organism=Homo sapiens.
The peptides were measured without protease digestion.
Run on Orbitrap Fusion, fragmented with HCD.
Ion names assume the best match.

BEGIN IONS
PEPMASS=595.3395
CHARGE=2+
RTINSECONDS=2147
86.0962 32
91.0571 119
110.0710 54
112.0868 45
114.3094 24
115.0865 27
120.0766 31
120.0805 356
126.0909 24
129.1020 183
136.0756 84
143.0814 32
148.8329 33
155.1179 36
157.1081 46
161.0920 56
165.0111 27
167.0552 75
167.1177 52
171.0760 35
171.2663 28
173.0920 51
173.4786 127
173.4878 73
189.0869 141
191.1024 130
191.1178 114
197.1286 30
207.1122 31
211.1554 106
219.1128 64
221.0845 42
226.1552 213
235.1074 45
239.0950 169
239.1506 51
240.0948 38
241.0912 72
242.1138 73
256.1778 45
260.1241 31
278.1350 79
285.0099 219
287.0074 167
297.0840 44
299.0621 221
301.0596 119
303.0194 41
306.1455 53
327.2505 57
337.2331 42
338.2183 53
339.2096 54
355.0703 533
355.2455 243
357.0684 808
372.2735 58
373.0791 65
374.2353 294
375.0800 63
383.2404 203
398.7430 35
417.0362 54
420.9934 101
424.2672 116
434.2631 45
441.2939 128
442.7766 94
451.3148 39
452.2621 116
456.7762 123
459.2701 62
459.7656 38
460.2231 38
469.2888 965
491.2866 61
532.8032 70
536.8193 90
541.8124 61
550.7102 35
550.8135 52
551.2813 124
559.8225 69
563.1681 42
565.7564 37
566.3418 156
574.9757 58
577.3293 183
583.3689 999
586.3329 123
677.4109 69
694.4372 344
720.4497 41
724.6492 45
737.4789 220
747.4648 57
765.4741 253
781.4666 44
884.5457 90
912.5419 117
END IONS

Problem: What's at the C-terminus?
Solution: Alanine (A)

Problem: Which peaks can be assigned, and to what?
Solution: 191.1024: y2; 278.1350: y3; 256.1778: b2; 355.2455: b3; 469.2888: b4; 566.3418: b5; 694.4372: b6; 765.4741: b7; 383.2404: b7++; 912.5419: b8; 456.7762: b8++; 550.8135: b10++; 173.0920: y2-H2O; 260.1241: y3-H2O; 239.1506: b2-NH3; 337.2331: b3-H2O; 338.2183: b3-NH3; 452.2621: b4-NH3; 677.4109: b6-NH3; 339.2096: b6-NH3++; 747.4648: b7-H2O; 374.2353: b7-H2O++; 491.2866: b9-H2O++; 541.8124: b10-H2O++; 327.2505: a3; 441.2939: a4; 737.4789: a7; 884.5457: a8; 586.3329: precursor-H2O++; 306.1455: AFS internal; 112.0868: immonium R-NH3; 120.0805: immonium F

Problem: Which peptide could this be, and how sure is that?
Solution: RVVNPKAFSTA, confident

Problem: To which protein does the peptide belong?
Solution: Cobalamin trafficking protein CblD (MMADHC, Q9H3L0), residues 24 to 34.

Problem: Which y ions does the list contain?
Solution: y2 and y3.

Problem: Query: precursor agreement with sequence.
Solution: The theoretical value, m/z 595.3380, yields a relative error of +2.5 ppm.

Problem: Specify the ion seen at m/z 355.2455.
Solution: m/z 355.2455 represents b3, namely the first 3 residues (RVV), charge 1+.